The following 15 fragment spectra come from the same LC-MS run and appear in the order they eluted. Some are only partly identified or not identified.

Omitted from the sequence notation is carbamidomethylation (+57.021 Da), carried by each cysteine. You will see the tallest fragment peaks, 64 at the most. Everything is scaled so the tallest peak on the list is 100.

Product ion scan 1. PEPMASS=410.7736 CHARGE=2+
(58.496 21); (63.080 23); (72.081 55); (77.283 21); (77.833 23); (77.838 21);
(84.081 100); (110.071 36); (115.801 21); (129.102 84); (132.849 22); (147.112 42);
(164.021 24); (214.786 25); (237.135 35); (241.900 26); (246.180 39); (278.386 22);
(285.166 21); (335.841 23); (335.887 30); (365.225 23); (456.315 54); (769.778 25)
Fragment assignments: 147.11 y1 +K | 246.18 y2 +V | 456.32 y4 +PI | 365.23 b3 +KHV | 129.10 y1-H2O | 72.08 V immonium | 84.08 K-NH3 immonium | 110.07 H immonium
First choice: KHVPIVK
Confidence: very low
Close rivals: none close

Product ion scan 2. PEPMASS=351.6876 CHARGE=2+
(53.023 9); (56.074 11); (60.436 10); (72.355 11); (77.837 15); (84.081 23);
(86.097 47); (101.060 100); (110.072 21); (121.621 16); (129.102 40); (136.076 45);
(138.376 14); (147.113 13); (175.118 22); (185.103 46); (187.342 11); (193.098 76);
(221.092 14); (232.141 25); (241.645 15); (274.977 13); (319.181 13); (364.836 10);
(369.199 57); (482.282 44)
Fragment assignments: -
First choice: none found

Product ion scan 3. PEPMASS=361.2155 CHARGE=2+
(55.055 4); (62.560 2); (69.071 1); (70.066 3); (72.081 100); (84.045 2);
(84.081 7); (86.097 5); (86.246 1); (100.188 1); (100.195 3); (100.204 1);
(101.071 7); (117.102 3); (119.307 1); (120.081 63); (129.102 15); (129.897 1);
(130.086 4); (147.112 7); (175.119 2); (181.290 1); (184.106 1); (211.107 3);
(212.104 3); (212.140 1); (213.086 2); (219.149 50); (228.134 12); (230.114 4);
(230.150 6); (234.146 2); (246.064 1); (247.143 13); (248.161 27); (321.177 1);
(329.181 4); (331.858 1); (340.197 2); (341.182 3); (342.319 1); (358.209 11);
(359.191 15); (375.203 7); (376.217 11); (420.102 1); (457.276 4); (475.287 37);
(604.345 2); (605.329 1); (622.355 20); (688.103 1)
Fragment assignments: 147.11 y1 +K | 475.29 y5 | 622.36 y6 +F | 247.14 b2 +VF | 129.10 y1-H2O | 130.09 y1-NH3 | 457.28 y5-H2O | 604.35 y6-H2O | 605.33 y6-NH3 | 219.15 a2 | 329.18 LASG internal | 72.08 V immonium | 84.08 K-NH3 immonium | 86.10 L/I immonium | 120.08 F immonium
First choice: VFLASGK
Confidence: very low
Close rivals: none close

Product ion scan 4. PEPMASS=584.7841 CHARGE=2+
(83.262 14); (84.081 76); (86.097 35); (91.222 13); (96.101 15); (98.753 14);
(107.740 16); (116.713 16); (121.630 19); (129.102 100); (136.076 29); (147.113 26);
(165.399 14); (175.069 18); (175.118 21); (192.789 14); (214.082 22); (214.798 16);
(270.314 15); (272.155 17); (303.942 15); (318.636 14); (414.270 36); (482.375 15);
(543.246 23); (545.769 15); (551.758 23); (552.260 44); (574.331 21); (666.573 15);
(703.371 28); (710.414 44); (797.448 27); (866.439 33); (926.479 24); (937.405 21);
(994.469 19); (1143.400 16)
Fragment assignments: 175.12 y1 +R | 574.33 y5 | 703.37 y6 +E | 866.44 y7 +Y | 175.07 b2 +SS | 214.08 b3-H2O | 86.10 L/I immonium | 136.08 Y immonium
First choice: SSGAYEQSLAR
Confidence: fairly high
Close rivals: none close
Molecular formula: C48H77N15O19
Monoisotopic mass: 1167.5520 Da
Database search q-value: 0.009

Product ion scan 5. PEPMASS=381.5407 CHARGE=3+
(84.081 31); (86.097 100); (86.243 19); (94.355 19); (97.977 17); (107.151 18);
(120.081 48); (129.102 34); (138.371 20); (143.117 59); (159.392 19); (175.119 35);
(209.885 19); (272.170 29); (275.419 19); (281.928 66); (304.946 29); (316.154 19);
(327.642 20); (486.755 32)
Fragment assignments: -
First choice: none found

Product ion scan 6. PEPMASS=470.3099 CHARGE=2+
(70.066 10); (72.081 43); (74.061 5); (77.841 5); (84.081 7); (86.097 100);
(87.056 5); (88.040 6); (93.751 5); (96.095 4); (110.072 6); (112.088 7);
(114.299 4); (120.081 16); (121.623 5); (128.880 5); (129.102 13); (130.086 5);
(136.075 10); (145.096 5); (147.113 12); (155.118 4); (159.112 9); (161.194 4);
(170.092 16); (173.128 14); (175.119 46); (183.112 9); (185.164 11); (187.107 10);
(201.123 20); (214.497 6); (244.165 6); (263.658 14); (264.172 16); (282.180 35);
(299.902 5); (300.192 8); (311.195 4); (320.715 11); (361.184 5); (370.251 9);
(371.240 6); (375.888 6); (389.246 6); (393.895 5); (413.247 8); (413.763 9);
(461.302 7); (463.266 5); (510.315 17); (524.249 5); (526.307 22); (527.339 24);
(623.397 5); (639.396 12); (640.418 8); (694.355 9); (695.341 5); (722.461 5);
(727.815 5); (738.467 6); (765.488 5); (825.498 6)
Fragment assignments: 175.12 y1 +R | 527.34 y4 +PVR | 264.17 y4^2+ | 640.42 y5 +L | 320.72 y5^2+ | 370.25 y6^2+ +V | 413.76 y7^2+ +S | 201.12 b2 +LS | 300.19 b3 +V | 765.49 b7 | 510.32 y4-NH3 | 623.40 y5-NH3 | 722.46 y6-NH3 | 183.11 b2-H2O | 282.18 b3-H2O | 173.13 a2 | 461.30 precursor-H2O^2+ | 159.11 SV-CO internal | 187.11 SV internal | 70.07 P immonium | 72.08 V immonium | 86.10 L/I immonium | 112.09 R-NH3 immonium
First choice: LSVLPVRR
Confidence: medium
Close rivals: none close

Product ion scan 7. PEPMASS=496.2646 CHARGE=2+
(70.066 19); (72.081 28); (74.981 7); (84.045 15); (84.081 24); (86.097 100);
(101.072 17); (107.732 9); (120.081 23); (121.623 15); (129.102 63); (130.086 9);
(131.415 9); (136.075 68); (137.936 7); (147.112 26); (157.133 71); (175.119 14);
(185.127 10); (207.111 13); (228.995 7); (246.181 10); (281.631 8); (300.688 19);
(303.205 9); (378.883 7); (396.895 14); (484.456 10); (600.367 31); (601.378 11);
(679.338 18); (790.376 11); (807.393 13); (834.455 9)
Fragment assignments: -
First choice: unassigned

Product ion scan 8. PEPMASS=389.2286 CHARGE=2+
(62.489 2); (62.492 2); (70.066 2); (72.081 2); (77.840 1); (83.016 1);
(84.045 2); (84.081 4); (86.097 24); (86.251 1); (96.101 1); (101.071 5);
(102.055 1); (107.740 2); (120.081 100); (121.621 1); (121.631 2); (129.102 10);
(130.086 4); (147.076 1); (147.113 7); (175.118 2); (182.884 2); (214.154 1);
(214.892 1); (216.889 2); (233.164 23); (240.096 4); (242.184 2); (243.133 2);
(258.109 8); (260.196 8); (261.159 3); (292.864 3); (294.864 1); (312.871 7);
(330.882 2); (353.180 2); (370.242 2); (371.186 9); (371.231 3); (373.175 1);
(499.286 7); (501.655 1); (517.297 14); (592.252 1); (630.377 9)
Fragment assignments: 147.11 y1 +K | 517.30 y5 | 630.38 y6 +I | 261.16 b2 +FI | 129.10 y1-H2O | 130.09 y1-NH3 | 371.23 y3-H2O | 499.29 y5-H2O | 233.16 a2 | 243.13 IE internal | 84.05 E-H2O immonium | 84.08 K-NH3 immonium | 86.10 L/I immonium | 102.06 E immonium | 120.08 F immonium
First choice: FIGAIEK
Confidence: very low
Close rivals: FIDAAIK [very low]
Different peptides fit this precursor.

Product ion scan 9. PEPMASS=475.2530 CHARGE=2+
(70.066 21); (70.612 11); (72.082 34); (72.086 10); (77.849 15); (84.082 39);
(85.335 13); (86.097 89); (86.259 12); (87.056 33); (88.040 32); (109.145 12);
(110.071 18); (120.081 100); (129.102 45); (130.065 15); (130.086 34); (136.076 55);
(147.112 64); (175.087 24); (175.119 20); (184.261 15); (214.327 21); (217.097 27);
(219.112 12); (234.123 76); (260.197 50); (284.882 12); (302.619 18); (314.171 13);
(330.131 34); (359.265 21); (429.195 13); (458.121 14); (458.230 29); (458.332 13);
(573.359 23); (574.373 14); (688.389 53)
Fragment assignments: 147.11 y1 +K | 260.20 y2 +L | 359.27 y3 +V | 458.33 y4 +V | 573.36 y5 +D | 688.39 y6 +D | 129.10 y1-H2O | 130.09 y1-NH3 | 87.06 a1 | 234.12 a2 | 314.17 DVV internal | 330.13 DDV internal | 429.20 DDVV internal | 72.08 V immonium | 84.08 K-NH3 immonium | 86.10 L/I immonium | 88.04 D immonium | 120.08 F immonium
First choice: NFDDVVLK
Confidence: high
Close rivals: none close
Molecular formula: C43H68N10O14
Monoisotopic mass: 948.4916 Da
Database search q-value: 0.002

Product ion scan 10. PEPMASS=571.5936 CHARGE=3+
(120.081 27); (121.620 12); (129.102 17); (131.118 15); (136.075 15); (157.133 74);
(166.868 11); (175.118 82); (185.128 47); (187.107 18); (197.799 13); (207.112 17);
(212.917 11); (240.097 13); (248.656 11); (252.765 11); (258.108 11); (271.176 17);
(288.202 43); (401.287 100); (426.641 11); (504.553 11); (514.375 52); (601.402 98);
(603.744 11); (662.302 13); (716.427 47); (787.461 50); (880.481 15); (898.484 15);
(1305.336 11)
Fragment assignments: -
First choice: unidentified

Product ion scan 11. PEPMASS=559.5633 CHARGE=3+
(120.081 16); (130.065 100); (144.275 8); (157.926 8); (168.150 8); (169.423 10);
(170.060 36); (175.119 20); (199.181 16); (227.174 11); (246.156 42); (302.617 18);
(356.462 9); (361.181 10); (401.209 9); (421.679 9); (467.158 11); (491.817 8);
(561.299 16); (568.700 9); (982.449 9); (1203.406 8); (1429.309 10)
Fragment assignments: -
First choice: no peptide assigned

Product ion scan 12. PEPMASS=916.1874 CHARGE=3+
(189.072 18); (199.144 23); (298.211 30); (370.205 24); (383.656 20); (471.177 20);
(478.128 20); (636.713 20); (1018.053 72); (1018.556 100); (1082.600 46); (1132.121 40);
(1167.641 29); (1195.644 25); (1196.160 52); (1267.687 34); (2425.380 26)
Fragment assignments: -
First choice: unidentified

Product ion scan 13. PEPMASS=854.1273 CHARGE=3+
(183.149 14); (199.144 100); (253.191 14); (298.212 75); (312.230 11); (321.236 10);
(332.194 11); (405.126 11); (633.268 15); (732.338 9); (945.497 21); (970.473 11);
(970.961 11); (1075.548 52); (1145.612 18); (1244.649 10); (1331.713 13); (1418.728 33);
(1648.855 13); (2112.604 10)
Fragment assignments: -
First choice: not identified

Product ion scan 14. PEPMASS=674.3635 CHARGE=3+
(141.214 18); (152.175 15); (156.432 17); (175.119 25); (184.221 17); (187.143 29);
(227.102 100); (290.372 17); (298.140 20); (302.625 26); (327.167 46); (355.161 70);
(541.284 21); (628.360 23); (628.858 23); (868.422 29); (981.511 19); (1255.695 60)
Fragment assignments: -
First choice: unassigned

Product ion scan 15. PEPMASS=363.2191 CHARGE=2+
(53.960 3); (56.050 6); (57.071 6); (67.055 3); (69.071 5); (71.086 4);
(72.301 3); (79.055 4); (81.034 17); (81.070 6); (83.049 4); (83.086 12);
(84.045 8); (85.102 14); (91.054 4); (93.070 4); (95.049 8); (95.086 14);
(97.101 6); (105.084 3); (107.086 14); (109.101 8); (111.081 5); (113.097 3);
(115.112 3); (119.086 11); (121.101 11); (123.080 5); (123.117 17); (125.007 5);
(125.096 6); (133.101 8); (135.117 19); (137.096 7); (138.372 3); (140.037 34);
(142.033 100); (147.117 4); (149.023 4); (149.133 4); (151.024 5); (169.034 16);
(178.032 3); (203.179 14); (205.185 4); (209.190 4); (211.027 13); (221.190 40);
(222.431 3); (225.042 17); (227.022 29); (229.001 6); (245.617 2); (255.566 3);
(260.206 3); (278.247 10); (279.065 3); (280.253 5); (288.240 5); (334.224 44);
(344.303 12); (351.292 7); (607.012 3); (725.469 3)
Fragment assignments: -
First choice: not identified

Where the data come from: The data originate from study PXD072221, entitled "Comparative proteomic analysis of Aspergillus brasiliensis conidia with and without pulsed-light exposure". Sample source (organism): Aspergillus brasiliensis CBS 101740. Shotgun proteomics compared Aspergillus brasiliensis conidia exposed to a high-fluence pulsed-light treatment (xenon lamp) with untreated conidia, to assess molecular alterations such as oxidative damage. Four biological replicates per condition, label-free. Conditions of this sample: strain: CBS 101740; material: conidia; treatment: pulsed light; dose: 1.24 J/cm2. The sample was digested using trypsin. Instrument | Q Exactive HF.